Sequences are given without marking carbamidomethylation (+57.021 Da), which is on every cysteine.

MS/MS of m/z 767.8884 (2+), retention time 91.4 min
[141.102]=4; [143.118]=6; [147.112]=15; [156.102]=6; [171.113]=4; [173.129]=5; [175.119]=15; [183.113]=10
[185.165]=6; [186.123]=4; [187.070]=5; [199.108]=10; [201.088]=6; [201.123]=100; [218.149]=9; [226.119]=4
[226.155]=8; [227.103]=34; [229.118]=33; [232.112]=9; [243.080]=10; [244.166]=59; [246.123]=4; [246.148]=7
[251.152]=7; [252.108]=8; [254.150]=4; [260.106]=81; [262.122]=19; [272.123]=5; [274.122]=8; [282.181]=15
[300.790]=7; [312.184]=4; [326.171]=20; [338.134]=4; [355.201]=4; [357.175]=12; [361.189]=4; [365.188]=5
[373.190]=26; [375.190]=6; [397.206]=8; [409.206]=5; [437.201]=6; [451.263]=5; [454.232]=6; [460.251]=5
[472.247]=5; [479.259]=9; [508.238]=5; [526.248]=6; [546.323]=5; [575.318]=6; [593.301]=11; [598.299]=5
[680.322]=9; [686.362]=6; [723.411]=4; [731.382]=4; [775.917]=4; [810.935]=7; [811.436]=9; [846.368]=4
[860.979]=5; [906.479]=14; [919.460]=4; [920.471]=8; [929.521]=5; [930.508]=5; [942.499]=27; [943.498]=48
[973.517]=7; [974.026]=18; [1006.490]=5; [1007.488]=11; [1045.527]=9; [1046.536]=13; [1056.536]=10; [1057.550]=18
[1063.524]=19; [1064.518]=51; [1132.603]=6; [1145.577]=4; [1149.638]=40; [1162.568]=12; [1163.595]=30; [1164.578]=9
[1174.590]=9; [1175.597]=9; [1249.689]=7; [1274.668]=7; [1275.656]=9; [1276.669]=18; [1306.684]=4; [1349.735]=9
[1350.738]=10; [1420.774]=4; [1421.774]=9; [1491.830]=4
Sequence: VCIVGSGNW[Oxidation]GSAIAK
Probability: 70%
Alternatives: nothing close
Measured neutral mass: 1533.762 Da
Fragment annotation:
- y1, 147.112
- y2, 218.149
- y6, 546.323
- y9, 919.460
- y10, 1006.490
- y11, 1063.524
- y12, 1162.568
- y13, 1275.656
- b2, 260.106
- b3, 373.190
- y2-NH3, 201.123
- b6-H2O, 598.299
- a2, 232.112

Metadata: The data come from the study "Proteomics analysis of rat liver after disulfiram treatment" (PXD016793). The sample comes from Rattus norvegicus. Sample details: strain: Sprague-Dawley; material: liver; treatment: none (standard diet alone); dose: 0 mg/kg body weight; medium: standard diet; time: 12 weeks. Digest: trypsin. Acquisition: HCD on Q Exactive.